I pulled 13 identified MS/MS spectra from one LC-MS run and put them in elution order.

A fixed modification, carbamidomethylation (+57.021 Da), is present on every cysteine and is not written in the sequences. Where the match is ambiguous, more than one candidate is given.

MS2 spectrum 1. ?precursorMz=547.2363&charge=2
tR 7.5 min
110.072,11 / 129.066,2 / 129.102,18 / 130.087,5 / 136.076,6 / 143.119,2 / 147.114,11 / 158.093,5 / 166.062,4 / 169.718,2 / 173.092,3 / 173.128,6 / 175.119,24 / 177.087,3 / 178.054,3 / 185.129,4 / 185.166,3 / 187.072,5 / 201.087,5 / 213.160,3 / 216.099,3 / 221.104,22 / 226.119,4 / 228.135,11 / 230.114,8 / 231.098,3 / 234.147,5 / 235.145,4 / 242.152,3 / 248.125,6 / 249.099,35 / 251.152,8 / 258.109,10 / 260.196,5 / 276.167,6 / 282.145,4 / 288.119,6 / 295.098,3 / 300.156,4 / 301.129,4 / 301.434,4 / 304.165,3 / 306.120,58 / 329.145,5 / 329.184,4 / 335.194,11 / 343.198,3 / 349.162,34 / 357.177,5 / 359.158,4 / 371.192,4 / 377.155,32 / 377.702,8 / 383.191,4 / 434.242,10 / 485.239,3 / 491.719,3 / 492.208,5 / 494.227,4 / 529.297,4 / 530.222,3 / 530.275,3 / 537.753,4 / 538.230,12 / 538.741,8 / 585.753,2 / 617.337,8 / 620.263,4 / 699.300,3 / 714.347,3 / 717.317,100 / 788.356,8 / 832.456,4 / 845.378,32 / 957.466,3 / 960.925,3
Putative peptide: (-17.03)-QHGAPQDSDR
Confidence: 0.99
Other contenders: none
Labelled peaks: 175.119 [y(1) +R], 492.208 [y(4) +DSD], 620.263 [y(5) +Q], 717.317 [y(6) +P], 788.356 [y(7) +A], 845.378 [y(8) +G], 491.719 [y(9)++ +H], 249.099 [b(2) +(-17.03)-QH], 306.120 [b(3) +G], 377.155 [b(4) +A], 359.158 [b(7)++ +PQD], 158.093 [y(1)-NH3], 699.300 [y(6)-H2O], 221.104 [a(2)], 349.162 [a(4)], 538.230 [p-H2O++], 129.066 [internal GA], 226.119 [internal PQ], 110.072 [imm. H]

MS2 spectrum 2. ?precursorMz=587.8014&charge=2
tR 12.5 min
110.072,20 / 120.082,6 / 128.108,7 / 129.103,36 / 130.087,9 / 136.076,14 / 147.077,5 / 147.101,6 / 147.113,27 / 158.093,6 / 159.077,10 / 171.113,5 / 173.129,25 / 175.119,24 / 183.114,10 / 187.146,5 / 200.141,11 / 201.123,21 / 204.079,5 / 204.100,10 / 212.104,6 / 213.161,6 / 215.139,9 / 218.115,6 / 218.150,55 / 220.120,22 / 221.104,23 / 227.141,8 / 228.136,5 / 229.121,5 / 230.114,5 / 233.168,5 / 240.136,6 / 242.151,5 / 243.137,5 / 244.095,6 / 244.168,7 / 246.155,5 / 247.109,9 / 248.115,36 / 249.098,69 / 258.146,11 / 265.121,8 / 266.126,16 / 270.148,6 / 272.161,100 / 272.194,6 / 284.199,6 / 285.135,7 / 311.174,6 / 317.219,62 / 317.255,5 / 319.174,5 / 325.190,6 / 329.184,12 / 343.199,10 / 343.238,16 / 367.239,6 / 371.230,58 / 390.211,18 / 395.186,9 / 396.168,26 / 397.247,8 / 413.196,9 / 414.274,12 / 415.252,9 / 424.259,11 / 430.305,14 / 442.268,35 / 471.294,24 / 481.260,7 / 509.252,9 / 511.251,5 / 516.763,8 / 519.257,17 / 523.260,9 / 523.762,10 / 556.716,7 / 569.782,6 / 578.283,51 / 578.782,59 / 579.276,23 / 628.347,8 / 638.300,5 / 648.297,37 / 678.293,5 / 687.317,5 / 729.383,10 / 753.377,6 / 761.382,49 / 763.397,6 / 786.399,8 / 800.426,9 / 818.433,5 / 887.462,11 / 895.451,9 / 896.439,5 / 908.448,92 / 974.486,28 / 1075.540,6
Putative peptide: VTSSAEEPNLK
Confidence: 0.90
Other contenders: none
Labelled peaks: 147.113 [y(1) +K], 471.294 [y(4) +PNL], 729.383 [y(6) +EE], 800.426 [y(7) +A], 887.462 [y(8) +S], 974.486 [y(9) +S], 1075.540 [y(10) +T], 201.123 [b(2) +VT], 129.103 [y(1)-H2O], 130.087 [y(1)-NH3], 183.114 [b(2)-H2O], 270.148 [b(3)-H2O], 173.129 [a(2)], 579.276 [p-NH3++]

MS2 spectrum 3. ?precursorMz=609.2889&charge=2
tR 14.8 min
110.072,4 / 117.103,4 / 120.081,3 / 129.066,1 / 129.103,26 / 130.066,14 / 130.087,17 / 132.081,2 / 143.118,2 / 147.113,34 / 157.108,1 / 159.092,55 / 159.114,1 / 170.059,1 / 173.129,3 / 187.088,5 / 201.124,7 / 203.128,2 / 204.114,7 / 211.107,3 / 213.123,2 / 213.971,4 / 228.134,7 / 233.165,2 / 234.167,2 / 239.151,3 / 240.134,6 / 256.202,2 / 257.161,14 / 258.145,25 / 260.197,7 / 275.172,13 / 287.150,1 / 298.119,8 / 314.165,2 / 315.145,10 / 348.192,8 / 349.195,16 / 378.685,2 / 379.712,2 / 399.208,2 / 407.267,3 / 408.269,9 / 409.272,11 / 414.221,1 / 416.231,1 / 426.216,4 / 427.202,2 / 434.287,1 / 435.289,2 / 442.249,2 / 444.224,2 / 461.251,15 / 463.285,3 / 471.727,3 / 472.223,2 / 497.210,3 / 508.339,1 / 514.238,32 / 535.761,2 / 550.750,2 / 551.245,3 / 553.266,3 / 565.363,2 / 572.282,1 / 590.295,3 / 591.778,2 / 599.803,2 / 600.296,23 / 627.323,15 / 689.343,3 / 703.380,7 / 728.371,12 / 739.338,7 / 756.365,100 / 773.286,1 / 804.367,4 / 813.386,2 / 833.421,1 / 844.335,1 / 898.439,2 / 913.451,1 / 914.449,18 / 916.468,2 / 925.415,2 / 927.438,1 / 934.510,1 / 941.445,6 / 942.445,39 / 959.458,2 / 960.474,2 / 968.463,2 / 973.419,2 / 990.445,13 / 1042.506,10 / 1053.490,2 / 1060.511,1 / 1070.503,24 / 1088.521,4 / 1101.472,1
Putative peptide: VQWDGNHYAK
Confidence: 0.90
Other contenders: none
Labelled peaks: 147.113 [y(1) +K], 689.343 [y(6)], 804.367 [y(7) +D], 990.445 [y(8) +W], 228.134 [b(2) +VQ], 414.221 [b(3) +W], 129.103 [y(1)-H2O], 130.087 [y(1)-NH3], 201.124 [y(2)-NH3], 973.419 [y(8)-NH3], 1101.472 [y(9)-NH3], 550.750 [y(9)-H2O++], 551.245 [y(9)-NH3++], 211.107 [b(2)-NH3], 110.072 [imm. H], 159.092 [imm. W]

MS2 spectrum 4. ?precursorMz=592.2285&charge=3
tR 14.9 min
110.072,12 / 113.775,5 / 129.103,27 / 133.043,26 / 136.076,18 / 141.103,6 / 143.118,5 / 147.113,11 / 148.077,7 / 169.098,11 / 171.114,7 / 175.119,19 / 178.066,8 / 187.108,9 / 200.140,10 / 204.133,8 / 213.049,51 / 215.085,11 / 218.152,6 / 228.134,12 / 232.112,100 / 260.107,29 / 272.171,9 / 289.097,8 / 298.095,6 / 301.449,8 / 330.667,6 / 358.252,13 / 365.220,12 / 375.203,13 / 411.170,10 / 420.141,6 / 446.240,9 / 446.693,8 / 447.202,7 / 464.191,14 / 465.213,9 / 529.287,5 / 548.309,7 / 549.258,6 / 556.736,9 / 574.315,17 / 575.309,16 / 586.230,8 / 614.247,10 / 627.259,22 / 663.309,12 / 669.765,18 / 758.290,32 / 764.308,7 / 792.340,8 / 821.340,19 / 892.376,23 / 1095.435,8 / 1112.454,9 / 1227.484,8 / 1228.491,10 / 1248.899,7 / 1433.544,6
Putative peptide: CVCQDGYAGHYCER
Confidence: 0.99
Other contenders: none
Labelled peaks: 175.119 [y(1) +R], 464.191 [y(3) +CE], 627.259 [y(4) +Y], 764.308 [y(5) +H], 821.340 [y(6) +G], 411.170 [y(6)++], 892.376 [y(7) +A], 446.693 [y(7)++], 1112.454 [y(9) +GY], 556.736 [y(9)++], 1227.484 [y(10) +D], 614.247 [y(10)++], 758.290 [y(12)++ +CQ], 260.107 [b(2) +CV], 420.141 [b(3) +C], 1095.435 [y(9)-NH3], 669.765 [y(11)-NH3++], 133.043 [a(1)], 232.112 [a(2)], 586.230 [p-H2O+++], 289.097 [internal CQ], 110.072 [imm. H], 136.076 [imm. Y], 1228.491 [y(10) iso1]

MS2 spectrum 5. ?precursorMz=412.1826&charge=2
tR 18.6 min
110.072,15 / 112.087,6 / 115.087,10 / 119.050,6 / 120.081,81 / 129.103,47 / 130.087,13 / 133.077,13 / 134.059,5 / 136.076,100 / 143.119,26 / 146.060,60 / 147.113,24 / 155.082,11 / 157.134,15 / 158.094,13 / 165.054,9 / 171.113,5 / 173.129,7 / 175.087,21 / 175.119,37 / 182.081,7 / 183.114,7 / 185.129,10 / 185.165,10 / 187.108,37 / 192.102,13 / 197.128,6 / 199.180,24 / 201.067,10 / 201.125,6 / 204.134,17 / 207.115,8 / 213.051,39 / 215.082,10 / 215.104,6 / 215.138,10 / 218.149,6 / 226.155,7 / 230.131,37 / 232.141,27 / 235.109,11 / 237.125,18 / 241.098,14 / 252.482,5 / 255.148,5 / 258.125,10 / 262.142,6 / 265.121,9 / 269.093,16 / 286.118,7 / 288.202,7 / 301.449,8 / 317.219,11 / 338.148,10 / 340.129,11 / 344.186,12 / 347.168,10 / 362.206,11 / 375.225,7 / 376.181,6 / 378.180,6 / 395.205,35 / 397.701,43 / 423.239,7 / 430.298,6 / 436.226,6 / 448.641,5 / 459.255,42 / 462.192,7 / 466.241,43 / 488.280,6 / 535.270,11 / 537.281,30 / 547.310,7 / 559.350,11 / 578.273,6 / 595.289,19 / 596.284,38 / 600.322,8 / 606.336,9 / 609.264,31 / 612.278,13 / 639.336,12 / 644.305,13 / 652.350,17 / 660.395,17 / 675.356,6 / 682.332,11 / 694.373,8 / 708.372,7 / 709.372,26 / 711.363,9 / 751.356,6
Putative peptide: DVFDDGR
Confidence: 0.95
Other contenders: none
Labelled peaks: 175.119 [y(1) +R], 232.141 [y(2) +G], 347.168 [y(3) +D], 462.192 [y(4) +D], 609.264 [y(5) +F], 215.104 [b(2) +DV], 158.094 [y(1)-NH3], 187.108 [a(2)], 112.087 [imm. R-NH3], 120.081 [imm. F]

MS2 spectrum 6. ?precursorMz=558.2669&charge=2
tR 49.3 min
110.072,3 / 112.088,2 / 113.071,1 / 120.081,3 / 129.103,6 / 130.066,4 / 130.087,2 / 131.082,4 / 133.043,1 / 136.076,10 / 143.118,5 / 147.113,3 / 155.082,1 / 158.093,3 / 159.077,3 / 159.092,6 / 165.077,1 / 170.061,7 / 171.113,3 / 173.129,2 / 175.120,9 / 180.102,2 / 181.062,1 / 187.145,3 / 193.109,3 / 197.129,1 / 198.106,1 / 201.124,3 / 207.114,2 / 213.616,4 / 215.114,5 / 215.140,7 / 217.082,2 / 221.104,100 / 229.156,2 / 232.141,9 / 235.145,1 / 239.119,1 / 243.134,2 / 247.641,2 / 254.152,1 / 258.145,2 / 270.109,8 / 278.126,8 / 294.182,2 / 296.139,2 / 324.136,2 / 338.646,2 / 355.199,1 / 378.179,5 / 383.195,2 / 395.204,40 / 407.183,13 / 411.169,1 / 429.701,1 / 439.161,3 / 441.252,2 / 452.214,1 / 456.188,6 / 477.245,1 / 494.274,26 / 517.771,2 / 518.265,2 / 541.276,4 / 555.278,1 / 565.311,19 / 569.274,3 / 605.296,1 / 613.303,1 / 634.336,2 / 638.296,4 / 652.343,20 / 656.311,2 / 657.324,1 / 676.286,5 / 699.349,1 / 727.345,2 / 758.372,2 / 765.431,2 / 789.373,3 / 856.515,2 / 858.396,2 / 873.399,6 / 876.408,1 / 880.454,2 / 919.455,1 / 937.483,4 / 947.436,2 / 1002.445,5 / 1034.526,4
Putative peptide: IEDTTDFFK
Confidence: 0.90
Other contenders: none
Labelled peaks: 147.113 [y(1) +K], 294.182 [y(2) +F], 441.252 [y(3) +F], 657.324 [y(5) +TD], 758.372 [y(6) +T], 873.399 [y(7) +D], 1002.445 [y(8) +E], 243.134 [b(2) +IE], 129.103 [y(1)-H2O], 130.087 [y(1)-NH3], 215.140 [a(2)], 120.081 [imm. F]

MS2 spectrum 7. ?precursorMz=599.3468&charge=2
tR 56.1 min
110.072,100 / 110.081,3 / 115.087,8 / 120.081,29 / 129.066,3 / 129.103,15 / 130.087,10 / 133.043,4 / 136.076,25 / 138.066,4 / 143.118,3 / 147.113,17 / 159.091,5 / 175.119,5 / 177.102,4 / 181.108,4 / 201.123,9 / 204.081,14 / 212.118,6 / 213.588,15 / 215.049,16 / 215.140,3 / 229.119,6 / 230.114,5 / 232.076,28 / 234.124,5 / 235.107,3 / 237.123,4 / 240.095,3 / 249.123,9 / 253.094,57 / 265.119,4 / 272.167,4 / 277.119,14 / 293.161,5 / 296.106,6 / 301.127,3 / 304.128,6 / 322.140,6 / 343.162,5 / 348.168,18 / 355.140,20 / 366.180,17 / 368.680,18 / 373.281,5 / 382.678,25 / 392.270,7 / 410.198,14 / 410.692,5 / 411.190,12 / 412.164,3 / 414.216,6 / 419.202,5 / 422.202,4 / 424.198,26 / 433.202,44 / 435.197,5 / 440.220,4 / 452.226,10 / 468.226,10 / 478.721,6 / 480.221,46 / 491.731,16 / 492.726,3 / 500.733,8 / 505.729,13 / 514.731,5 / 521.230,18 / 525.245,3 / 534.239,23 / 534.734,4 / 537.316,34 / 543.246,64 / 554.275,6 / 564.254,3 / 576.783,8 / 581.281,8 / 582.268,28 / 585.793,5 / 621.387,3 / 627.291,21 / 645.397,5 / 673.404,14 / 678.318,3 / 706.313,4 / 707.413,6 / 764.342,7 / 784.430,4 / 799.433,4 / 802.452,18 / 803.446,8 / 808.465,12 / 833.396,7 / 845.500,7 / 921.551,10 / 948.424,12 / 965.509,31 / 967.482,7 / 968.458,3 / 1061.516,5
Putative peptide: (-17.03)-QQISLATQVVK
Confidence: 0.90
Other contenders: none
Labelled peaks: 147.113 [y(1) +K], 645.397 [y(6)], 845.500 [y(8) +SL], 240.095 [b(2) +(-17.03)-QQ], 440.220 [b(4) +IS], 129.103 [y(1)-H2O], 130.087 [y(1)-NH3], 422.202 [b(4)-H2O]
Probable co-eluting peptide: ACYEGGWLIK, charge 2, m/z 598.79; its peaks: 232.076 [b(2)], 373.281 [y(3)], 673.404 [y(6)], 802.452 [y(7)], 965.509 [y(8)]

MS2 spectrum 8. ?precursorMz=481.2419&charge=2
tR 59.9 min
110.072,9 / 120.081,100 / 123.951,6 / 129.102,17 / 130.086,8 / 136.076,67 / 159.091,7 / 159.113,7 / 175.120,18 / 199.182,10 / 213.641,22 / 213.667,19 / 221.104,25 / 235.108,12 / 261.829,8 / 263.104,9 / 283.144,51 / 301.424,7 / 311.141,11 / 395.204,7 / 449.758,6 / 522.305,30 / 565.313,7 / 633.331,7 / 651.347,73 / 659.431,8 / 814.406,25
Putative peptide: FYEFSLR
Confidence: 0.95
Other contenders: none
Labelled peaks: 175.120 [y(1) +R], 522.305 [y(4) +FSL], 651.347 [y(5) +E], 814.406 [y(6) +Y], 311.141 [b(2) +FY], 633.331 [y(5)-H2O], 283.144 [a(2)], 235.108 [internal FS], 120.081 [imm. F], 136.076 [imm. Y]

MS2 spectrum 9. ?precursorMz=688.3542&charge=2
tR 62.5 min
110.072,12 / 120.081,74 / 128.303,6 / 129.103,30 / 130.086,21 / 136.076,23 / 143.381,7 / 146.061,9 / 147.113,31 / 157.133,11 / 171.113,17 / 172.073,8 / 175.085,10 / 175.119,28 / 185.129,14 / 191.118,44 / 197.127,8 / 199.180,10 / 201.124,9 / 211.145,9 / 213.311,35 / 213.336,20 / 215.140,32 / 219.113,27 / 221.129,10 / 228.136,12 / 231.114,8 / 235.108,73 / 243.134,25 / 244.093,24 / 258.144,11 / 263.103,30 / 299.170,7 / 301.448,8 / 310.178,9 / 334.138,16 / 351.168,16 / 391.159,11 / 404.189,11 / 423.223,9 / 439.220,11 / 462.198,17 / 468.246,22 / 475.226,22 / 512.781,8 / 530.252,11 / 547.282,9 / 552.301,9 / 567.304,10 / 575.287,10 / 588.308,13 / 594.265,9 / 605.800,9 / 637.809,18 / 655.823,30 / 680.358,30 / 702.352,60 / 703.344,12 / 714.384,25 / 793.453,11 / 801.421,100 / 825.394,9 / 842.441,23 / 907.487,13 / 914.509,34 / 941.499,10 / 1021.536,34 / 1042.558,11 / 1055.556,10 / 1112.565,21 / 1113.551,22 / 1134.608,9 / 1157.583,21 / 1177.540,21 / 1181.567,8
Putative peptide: AFDQIVNLANDR
Confidence: 0.99
Other contenders: none
Labelled peaks: 175.119 [y(1) +R], 404.189 [y(3) +ND], 475.226 [y(4) +A], 588.308 [y(5) +L], 702.352 [y(6) +N], 801.421 [y(7) +V], 914.509 [y(8) +I], 1042.558 [y(9) +Q], 1157.583 [y(10) +D], 219.113 [b(2) +AF], 334.138 [b(3) +D], 462.198 [b(4) +Q], 575.287 [b(5) +I], 512.781 [y(9)-H2O++], 191.118 [a(2)], 299.170 [internal NLA], 391.159 [internal FDQ], 120.081 [imm. F]
Probable co-eluting peptide: ELINNLGAIYEK, charge 2, m/z 688.87; its peaks: 147.113 [y(1)], 243.134 [b(2)], 439.220 [y(3)], 552.301 [y(4)], 680.358 [y(6)], 907.487 [y(8)], 1021.536 [y(9)], 1134.608 [y(10)]

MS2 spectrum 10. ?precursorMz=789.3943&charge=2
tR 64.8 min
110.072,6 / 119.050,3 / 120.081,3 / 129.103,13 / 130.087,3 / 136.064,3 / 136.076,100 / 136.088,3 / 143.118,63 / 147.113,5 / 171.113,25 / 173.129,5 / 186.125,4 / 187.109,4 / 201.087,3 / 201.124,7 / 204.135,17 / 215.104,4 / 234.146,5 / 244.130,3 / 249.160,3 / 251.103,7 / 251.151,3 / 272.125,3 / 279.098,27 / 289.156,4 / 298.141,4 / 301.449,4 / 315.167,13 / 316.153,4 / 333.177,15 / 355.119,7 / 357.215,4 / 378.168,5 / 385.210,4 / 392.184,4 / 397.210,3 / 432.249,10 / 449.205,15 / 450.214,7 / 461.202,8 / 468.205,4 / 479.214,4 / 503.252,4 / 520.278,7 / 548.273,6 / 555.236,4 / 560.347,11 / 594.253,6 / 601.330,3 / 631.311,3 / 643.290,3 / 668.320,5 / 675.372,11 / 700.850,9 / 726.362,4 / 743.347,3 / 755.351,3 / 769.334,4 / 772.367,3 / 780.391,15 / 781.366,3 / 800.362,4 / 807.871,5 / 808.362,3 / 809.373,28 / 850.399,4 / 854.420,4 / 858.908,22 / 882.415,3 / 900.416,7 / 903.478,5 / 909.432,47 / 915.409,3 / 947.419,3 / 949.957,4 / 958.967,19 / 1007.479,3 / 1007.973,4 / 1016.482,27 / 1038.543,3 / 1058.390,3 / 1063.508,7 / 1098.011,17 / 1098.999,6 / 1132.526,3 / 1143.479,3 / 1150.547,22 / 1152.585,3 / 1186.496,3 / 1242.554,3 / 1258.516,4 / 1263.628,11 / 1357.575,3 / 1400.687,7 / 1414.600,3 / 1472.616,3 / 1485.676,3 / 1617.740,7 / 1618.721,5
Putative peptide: QPAENALQYLTDSK
Confidence: 0.99
Other contenders: none
Labelled peaks: 147.113 [y(1) +K], 234.146 [y(2) +S], 450.214 [y(4) +TD], 726.362 [y(6) +YL], 854.420 [y(7) +Q], 1038.543 [y(9) +AL], 1152.585 [y(10) +N], 129.103 [y(1)-H2O], 130.087 [y(1)-NH3], 1263.628 [y(11)-H2O], 668.320 [y(12)-NH3++], 594.253 [b(6)-NH3], 780.391 [p-H2O++], 136.076 [imm. Y]
Probable co-eluting peptide: GLYDVTVGCHLSCLDDKVEGK, charge 3, m/z 789.04; its peaks: 171.113 [b(2)], 204.135 [y(2)], 333.177 [y(3)], 449.205 [b(4)], 548.273 [b(5)], 903.478 [y(8)], 1063.508 [y(9)], 1400.687 [y(12)], 1617.740 [y(14)]

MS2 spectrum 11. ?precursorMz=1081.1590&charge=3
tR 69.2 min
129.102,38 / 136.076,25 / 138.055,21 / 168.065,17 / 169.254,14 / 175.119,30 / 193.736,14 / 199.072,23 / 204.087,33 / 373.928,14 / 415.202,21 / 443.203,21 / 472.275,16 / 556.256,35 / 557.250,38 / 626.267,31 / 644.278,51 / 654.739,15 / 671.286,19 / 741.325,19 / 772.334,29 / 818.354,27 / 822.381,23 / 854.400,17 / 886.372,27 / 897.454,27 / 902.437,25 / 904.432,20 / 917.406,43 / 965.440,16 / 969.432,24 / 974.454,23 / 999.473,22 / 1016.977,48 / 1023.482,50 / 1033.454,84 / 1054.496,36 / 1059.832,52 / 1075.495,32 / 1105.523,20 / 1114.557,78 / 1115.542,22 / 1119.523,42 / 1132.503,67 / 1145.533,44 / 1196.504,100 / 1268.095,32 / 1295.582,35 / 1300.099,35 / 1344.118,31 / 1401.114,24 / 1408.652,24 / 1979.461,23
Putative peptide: FTGHNSPLYQGSKDEGDLVYFNTDYAM(+15.99)R
Confidence: 0.99
Other contenders: none
Labelled peaks: 175.119 [y(1) +R], 556.256 [y(4) +YAM(+15.99)], 671.286 [y(5) +D], 772.334 [y(6) +T], 886.372 [y(7) +N], 1033.454 [y(8) +F], 1196.504 [y(9) +Y], 1295.582 [y(10) +V], 1408.652 [y(11) +L], 443.203 [b(4)], 557.250 [b(5) +N], 644.278 [b(6) +S], 741.325 [b(7) +P], 854.400 [b(8) +L], 1145.533 [b(10) +YQ], 917.406 [b(17)++], 1023.482 [b(19)++ +LV], 1132.503 [y(9)-CH4SO], 626.267 [b(6)-H2O], 999.473 [b(9)-H2O], 822.381 [b(15)-H2O++], 965.440 [b(18)-NH3++], 1075.495 [p-NH3+++], 136.076 [imm. Y]

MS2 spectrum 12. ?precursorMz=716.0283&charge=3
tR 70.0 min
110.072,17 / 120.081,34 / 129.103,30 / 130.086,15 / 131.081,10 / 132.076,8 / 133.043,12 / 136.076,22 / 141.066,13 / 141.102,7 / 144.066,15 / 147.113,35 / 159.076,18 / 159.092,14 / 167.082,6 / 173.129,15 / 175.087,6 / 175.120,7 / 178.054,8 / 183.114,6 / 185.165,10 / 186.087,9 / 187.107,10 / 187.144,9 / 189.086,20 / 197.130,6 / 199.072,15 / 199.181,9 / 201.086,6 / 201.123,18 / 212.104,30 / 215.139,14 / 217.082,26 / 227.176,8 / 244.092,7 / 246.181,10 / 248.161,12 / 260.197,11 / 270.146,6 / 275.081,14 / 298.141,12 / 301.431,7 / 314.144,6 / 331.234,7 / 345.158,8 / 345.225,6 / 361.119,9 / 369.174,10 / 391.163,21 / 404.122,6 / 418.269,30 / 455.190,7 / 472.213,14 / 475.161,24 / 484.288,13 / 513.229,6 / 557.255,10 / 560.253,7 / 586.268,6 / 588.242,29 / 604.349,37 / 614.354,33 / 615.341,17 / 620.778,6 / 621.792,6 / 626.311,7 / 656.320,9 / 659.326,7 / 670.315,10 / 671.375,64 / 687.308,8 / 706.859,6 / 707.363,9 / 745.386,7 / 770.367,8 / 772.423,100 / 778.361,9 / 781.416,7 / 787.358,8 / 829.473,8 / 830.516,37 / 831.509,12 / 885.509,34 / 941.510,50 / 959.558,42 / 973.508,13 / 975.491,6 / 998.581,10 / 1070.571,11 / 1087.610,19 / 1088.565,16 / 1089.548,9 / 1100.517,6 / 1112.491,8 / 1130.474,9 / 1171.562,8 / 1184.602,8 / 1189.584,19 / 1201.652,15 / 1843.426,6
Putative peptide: GGCEAIVDTGTSLITGPAAEVK
Confidence: 0.99
Other contenders: none
Labelled peaks: 147.113 [y(1) +K], 246.181 [y(2) +V], 614.354 [y(6)], 671.375 [y(7) +G], 772.423 [y(8) +T], 885.509 [y(9) +I], 998.581 [y(10) +L], 275.081 [b(3) +GGC], 404.122 [b(4) +E], 475.161 [b(5) +A], 588.242 [b(6) +I], 687.308 [b(7) +V], 129.103 [y(1)-H2O], 130.086 [y(1)-NH3], 1130.474 [b(12)-H2O], 560.253 [a(6)], 361.119 [internal CEA], 369.174 [internal PAAE], 133.043 [imm. C(cam)]

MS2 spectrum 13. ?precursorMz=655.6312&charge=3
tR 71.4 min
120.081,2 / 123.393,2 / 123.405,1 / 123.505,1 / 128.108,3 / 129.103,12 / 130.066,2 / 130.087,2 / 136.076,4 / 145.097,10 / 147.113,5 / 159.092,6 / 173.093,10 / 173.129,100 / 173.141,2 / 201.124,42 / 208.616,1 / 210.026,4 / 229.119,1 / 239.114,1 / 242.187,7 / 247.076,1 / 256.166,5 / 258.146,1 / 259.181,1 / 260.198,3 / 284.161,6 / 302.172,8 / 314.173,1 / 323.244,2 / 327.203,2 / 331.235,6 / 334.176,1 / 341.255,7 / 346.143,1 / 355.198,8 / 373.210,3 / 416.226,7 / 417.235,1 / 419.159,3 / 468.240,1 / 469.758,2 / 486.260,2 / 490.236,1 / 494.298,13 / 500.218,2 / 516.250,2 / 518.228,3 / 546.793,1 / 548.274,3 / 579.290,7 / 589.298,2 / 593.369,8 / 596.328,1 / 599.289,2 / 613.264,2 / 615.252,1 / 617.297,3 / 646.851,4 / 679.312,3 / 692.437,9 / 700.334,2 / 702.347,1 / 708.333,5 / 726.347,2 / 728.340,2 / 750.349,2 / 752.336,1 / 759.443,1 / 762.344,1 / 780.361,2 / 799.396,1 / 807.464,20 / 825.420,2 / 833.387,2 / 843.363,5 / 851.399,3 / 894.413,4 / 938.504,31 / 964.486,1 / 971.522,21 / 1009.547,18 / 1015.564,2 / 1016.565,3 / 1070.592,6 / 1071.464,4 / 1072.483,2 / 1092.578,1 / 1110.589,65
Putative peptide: THGFDGLDLDWEYPGSR
Confidence: 0.90
Other contenders: none
Labelled peaks: 416.226 [y(4)], 208.616 [y(4)++], 579.290 [y(5) +Y], 708.333 [y(6) +E], 894.413 [y(7) +W], 239.114 [b(2) +TH], 615.252 [b(6)], 728.340 [b(7) +L], 843.363 [b(8) +D], 120.081 [imm. F], 136.076 [imm. Y], 159.092 [imm. W]
Probable co-eluting peptide: TVTAMDVVYALK, charge 2, m/z 655.86; its peaks: 147.113 [y(1)], 201.124 [b(2)], 260.198 [y(2)], 302.172 [b(3)], 331.235 [y(3)], 373.210 [b(4)], 494.298 [y(4)], 593.369 [y(5)], 692.437 [y(6)], 807.464 [y(7)], 938.504 [y(8)], 1009.547 [y(9)], 1110.589 [y(10)]

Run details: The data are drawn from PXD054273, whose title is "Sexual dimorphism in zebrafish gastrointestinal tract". Material from Danio rerio was analysed. Sample conditions: material: gastrointestinal tract. The digesting enzyme was trypsin. Acquisition details: instrument Q Exactive HF, fragmentation HCD.